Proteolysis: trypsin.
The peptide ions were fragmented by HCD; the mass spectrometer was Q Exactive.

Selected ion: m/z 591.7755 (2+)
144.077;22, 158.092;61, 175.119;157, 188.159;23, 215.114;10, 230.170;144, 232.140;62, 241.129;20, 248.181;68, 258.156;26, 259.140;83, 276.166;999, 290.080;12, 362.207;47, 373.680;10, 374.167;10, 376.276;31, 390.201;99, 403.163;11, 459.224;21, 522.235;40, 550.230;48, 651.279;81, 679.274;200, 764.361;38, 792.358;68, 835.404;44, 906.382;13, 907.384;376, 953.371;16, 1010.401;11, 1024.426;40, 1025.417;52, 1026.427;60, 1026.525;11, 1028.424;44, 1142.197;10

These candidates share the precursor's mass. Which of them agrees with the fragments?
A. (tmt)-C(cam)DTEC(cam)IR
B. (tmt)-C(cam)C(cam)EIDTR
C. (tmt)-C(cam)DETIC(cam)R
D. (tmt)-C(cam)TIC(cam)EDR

Candidate B. b and y ions matched to peaks: 2 for A, 7 for B, 2 for C and 3 for D.

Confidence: confident, 99%
Identified fragments: y1-17 158.092; y1 175.119; whole tag 230.170; y2-18 258.156; y2-17 259.140; y2 276.166; internal C(cam)E 290.080; a1 362.207; y3-17 374.167; b1 390.201; internal C(cam)EI 403.163; a2 522.235; b2 550.230; a3 651.279; b3 679.274; a4 764.361; b4 792.358; b5 907.384